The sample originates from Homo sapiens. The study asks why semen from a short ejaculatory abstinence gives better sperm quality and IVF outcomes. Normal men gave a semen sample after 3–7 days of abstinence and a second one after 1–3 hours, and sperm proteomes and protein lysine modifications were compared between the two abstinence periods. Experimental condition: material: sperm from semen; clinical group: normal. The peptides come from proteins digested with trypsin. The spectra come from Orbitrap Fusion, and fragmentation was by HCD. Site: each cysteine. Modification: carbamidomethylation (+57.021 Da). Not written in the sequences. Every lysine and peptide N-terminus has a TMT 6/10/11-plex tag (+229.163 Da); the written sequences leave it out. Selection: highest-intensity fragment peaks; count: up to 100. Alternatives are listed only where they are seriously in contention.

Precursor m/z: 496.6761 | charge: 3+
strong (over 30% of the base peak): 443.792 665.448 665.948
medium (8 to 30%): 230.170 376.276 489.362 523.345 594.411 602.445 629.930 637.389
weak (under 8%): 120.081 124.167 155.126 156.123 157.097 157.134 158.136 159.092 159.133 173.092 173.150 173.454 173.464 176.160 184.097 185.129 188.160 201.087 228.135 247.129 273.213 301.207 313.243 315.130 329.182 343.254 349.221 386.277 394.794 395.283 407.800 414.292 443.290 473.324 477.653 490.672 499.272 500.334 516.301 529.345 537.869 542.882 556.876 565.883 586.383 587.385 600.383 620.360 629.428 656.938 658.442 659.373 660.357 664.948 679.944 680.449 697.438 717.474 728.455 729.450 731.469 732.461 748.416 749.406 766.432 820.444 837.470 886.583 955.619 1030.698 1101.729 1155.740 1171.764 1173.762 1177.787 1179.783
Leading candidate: ALKDLLK
Confidence: almost certain, 99%
Chemical formula: C61[13C]12H129N12[15N]3O16; Calculated mass: 1487.0055 Da; Intensity explained: 33%; Precursor neutral mass: 1487.006 Da; Residues the ladder does not order: none
Interpreted peaks:
  376.276 y1+ +K
  489.362 y2+ +L
  602.445 y3+ +L
  717.474 y4+ +D
  537.869 y5++ +K
  594.411 y6++ +L
  301.207 b1+ +A
  414.292 b2+ +L
  386.277 b3++ +K
  886.583 b4+ +D
  443.792 b4++
  500.334 b5++ +L
  556.876 b6++ +L
  273.213 a1+
  490.672 precursor-H2O+++
  230.170 whole tag